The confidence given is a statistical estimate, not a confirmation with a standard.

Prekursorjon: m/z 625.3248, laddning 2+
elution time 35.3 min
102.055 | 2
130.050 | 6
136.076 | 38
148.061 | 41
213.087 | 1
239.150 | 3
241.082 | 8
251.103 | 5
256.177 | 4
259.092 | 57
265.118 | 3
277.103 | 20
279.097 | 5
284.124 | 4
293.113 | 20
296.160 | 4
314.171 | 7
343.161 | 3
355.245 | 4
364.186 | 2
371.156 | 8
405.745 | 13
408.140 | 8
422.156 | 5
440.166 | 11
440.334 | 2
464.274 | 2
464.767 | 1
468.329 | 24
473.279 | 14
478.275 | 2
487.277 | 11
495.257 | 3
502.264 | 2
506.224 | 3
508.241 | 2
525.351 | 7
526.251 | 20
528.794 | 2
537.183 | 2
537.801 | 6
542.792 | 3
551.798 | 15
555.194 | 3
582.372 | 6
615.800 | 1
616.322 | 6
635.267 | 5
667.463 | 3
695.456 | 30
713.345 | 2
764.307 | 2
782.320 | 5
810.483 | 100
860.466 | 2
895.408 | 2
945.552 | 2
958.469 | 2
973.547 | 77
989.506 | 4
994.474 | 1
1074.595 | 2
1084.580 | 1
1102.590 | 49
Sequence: VRVIGGLDYEE, probability 99%
Mods: none | Calculated mass: 1248.6350 Da | Precursor error: +0.0 ppm | Matched intensity: 85% | Cleavages seen: 9 of 10 | Precursor neutral mass: 1248.635 Da
Ions assigned:
102.055,Imm-E
130.050,y1-H2O
136.076,Imm-Y
148.061,y1
239.150,b2-NH3
251.103,int DY-CO
256.177,b2
259.092,y2-H2O
265.118,int YE-CO
277.103,y2
279.097,int DY
293.113,int YE
343.161,int GGLD
355.245,b3
405.745,b8²⁺
408.140,int DYE
422.156,y3-H2O
440.166,y3
440.334,a4
468.329,b4
478.275,b9-H2O²⁺
487.277,b9²⁺
525.351,b5
537.183,y4-H2O
542.792,b10-H2O²⁺
551.798,b10²⁺
555.194,y4
582.372,b6
616.322,p-H2O²⁺
667.463,a7
695.456,b7
764.307,y7-H2O
782.320,y7
810.483,b8
895.408,y8
945.552,a9
973.547,b9
994.474,y9
1074.595,a10
1084.580,b10-H2O
1102.590,b10

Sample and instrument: The sample: run type: standard. Fragmentation type: HCD. Sample: chemically synthesised peptides.